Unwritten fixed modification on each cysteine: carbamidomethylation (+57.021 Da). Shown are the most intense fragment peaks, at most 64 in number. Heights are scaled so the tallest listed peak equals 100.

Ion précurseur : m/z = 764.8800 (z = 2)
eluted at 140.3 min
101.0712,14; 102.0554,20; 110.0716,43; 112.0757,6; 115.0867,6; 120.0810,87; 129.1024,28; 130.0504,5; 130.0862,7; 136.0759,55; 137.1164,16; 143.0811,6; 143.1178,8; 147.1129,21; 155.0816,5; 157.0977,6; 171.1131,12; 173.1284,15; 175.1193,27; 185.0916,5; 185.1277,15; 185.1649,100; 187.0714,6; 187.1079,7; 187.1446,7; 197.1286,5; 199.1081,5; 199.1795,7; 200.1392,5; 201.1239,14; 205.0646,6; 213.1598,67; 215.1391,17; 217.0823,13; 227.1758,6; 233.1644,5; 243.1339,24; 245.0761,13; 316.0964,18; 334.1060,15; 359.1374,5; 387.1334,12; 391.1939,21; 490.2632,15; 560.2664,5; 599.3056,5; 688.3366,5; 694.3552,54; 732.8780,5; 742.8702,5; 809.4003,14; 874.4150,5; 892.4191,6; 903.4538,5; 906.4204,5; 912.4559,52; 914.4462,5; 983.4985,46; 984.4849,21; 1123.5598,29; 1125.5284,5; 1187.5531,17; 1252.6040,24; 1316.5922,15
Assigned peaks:
* 102.0554 = imm(E)
* 120.0810 = imm(F)
* 175.1193 = y1
* 185.1649 = a2
* 187.0714 = internal EG
* 187.1079 = internal VS
* 205.0646 = internal GM(+15.99)
* 213.1598 = b2
* 215.1391 = internal LE-CO
* 217.0823 = internal SE
* 243.1339 = internal LE
* 316.0964 = internal EGM(+15.99)-H2O
* 334.1060 = internal EGM(+15.99)
* 391.1939 = y3
* 490.2632 = y4
* 694.3552 = y6
* 732.8780 = p-CH4SO++
* 874.4150 = b9-H2O
* 892.4191 = b9
* 912.4559 = y8
* 983.4985 = y9
* 1123.5598 = y11-CH4SO
* 1187.5531 = y11
* 1252.6040 = y12-CH4SO
* 1316.5922 = y12
Interpretation: VLEGM(+15.99)AFAGFVSER
Conf.: secure
Chemical formula: C68H105N17O21S
Bonds covered: 9 of 13
Measured neutral mass: 1527.745 Da
Order taken from the database: V1-L2, G4-M5, F7-A8, S12-E13

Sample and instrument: Organism: Homo sapiens. Experimental condition: material: formalin-fixed paraffin-embedded tumor tissue; clinical group: diffuse large B-cell lymphoma; mixed: patient tumor and super-SILAC cell line standard; extract: tryptic peptides, strong anion exchange fractionation. The protease used was trypsin. The peptide ions were fragmented by HCD.